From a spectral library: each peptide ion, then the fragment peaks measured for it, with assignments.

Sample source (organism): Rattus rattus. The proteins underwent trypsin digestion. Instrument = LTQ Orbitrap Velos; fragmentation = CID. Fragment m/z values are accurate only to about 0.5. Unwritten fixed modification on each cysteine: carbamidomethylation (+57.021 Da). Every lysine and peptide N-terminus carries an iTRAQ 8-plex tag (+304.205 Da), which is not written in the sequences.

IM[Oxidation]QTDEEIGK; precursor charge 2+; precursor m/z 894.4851
	390.42/30 "a1"
	418.38/137 "b1"
	451.44/40 "y1"
	501.39/45
	508.38/112 "y2"
	509.47/24 "y2 M+1"
	558.90/33
	565.38/30 "b2"
	621.50/89 "y3"
	629.47/32
	693.48/30 "b3"
	750.60/42 "y4"
	819.97/26
	834.37/34
	845.60/109
	846.62/33
	852.71/35
	853.87/92
	862.48/1000 "y5-NH3"
	863.15/709
	909.56/103 "b5"
	910.55/37 "b5 M+1"
	953.57/29
	974.59/31
	975.97/65
	976.78/75
	994.66/40 "y6"
	995.59/23 "y6 M+1"
	1038.57/35 "b6"
	1058.08/24
	1062.62/101
	1095.66/62 "y7"
	1096.64/26 "y7 M+1"
	1103.62/51
	1104.67/36
	1167.50/77 "b7"
	1168.53/26 "b7 M+1"
	1205.60/23 "y8-H2O"
	1206.68/36 "y8-NH3"
	1216.67/38
	1217.65/25
	1223.67/50 "y8"
	1224.70/26 "y8 M+1"
	1262.55/26
	1273.63/29
	1280.68/71 "b8"
	1281.59/27 "b8 M+1"
	1306.67/152
	1307.68/63
	1337.71/31 "b9"
	1370.71/74 "y9"
	1371.73/48 "y9 M+1"
	1419.84/179
	1420.77/98
	1465.76/30
	1483.77/183
	1484.74/105
	1485.72/24
	1503.81/28
	1504.80/24
	1505.77/54
	1506.76/31
	1569.77/65
	1570.79/37
ID confidence: firm